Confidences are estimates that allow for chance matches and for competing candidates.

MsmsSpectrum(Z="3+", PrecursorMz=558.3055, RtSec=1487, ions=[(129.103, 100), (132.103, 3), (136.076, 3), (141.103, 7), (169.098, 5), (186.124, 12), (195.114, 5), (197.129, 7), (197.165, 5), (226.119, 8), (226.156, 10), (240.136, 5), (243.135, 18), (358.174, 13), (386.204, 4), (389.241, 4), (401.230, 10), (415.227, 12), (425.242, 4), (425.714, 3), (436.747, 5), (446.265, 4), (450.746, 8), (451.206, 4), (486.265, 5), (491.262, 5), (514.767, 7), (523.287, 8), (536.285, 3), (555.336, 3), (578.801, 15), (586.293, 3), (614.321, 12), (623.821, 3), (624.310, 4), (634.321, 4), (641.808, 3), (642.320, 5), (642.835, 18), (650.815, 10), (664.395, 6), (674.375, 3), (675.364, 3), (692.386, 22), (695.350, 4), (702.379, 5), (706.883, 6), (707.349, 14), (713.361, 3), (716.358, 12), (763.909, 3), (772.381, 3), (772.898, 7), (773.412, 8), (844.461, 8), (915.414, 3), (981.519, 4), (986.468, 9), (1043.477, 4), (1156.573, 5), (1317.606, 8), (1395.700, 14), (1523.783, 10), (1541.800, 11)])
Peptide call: KLGQGAHHAAGQAGKEL
Conf.: near certain
Alternative assignments: nothing close
Molecular formula: C71H117N25O22 | Theoretical neutral mass: 1671.8805 Da | From protein: Suprabasin (SBSN, Q6UWP8) | Location: 511-527
Fragment assignments: 132.103 (y1) | 141.103 (b3-H2O²⁺) | 186.124 (GK internal) | 243.135 (y2-H2O) | 386.204 (AGKE internal) | 389.241 (y3) | 415.227 (b8²⁺) | 446.265 (y4) | 450.746 (b9²⁺) | 486.265 (b10²⁺) | 491.262 (y10²⁺) | 578.801 (b12²⁺) | 614.321 (b13²⁺) | 623.821 (y13²⁺) | 634.321 (b14-NH3²⁺) | 642.835 (b14²⁺) | 664.395 (a7) | 674.375 (b7-H2O) | 675.364 (b7-NH3) | 692.386 (b7) | 702.379 (y7) | 706.883 (b15²⁺) | 707.349 (y15-H2O²⁺) | 716.358 (y15²⁺) | 772.898 (y16²⁺) | 773.412 (y8) | 844.461 (y9) | 981.519 (y10) | 1523.783 (b16-H2O) | 1541.800 (b16)

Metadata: Sample from Homo sapiens. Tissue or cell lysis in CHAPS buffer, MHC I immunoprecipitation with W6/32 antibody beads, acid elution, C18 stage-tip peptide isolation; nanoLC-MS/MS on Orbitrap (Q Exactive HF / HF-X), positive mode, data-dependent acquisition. Sample details: extract: MHC class I immunoprecipitated peptides. Sample preparation did not include digestion with a protease.